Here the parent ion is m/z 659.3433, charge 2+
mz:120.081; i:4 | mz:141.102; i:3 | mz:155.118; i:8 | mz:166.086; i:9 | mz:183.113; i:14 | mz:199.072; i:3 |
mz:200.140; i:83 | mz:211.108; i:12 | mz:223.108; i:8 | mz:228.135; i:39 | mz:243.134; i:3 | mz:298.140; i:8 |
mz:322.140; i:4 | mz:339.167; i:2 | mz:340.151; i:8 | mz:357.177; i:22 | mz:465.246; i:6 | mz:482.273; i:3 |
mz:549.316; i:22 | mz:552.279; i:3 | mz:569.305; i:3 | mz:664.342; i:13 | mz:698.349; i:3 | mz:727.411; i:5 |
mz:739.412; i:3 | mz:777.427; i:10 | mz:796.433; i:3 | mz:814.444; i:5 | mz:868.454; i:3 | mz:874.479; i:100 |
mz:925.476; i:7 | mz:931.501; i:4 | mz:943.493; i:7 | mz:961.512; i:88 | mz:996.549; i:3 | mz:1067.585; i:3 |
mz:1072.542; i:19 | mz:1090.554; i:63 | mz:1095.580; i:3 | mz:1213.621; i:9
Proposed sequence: NLESPIDRVAGF
Assignment confidence: secure
Modified residues: none | Chemical formula: C58H92N16O19 | Calculated mass: 1316.6725 Da | Error: -0.3 ppm | Bond coverage: 9 of 11 | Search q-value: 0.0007 | Species: Caenorhabditis elegans
Fragment matches: imm(F) 120.08 | y1 166.09 | a2 200.14 | b2-NH3 211.11 | y2 223.11 | b2 228.14 | LE internal 243.13 | b3-H2O 339.17 | b3-NH3 340.15 | b3 357.18 | PIDR internal 482.27 | y5 549.32 | y6 664.34 | y7 777.43 | y8 874.48 | b8 925.48 | y9-H2O 943.49 | y9 961.51 | a10 1067.59 | y10-H2O 1072.54 | y10 1090.55 | b10 1095.58

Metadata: Species sampled: Caenorhabditis elegans. The sample: strain: syp-4::ha(ie29); gfp::cosa-1(meIs8); genotype: HA-tagged SYP-4, GFP-tagged COSA-1; material: meiotic nuclei from germline; time: young adult (48 hours after L1); medium: peptone-enriched nematode growth medium with E. coli OP50; treatment: bait: anti-HA antibody (SYP-4::HA); extract: anti-HA immunoprecipitation, in-gel digestion. Digestion: chymotrypsin.